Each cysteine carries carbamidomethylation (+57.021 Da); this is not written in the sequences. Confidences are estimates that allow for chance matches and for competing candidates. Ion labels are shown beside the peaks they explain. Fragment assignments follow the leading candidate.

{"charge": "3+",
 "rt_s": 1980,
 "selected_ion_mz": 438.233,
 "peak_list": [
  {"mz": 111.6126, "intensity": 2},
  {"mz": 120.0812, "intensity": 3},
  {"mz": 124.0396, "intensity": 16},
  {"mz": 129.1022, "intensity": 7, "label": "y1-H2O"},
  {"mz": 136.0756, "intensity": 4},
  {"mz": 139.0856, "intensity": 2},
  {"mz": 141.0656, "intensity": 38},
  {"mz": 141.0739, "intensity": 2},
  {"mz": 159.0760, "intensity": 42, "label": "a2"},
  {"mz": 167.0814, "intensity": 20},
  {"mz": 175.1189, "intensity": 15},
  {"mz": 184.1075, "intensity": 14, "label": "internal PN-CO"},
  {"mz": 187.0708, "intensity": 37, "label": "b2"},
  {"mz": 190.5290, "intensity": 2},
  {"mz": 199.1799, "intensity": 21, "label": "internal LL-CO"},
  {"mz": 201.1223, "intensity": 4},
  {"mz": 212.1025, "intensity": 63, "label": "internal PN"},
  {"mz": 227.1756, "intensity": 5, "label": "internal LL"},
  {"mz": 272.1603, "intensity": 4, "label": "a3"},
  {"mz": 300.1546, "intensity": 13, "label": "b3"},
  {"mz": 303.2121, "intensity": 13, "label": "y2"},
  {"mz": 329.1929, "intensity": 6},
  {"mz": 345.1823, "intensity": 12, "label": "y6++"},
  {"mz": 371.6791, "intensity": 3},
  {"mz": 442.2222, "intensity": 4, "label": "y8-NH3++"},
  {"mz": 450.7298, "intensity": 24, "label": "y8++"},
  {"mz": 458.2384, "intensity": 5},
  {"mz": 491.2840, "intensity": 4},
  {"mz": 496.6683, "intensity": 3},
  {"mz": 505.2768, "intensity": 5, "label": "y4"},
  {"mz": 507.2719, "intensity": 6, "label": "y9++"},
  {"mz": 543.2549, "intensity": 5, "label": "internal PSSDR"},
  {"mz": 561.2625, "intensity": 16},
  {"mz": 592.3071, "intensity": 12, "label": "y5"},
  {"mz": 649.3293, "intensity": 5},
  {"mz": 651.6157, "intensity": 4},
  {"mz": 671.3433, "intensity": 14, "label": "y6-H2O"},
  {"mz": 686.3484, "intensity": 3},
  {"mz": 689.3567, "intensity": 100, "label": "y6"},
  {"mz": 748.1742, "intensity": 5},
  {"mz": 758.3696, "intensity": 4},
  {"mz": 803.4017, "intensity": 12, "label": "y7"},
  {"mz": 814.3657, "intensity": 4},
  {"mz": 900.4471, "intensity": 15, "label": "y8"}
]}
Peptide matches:
* GELLPNPSSDRK (99%)
Modifications: none; Calculated mass: 1311.6783 Da; Cleavages seen: 8 of 11; Species: Homo sapiens; Measured neutral mass: 1311.677 Da

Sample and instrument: The sample originates from Homo sapiens. Cleavage enzyme: trypsin. Which fragmentation method? HCD.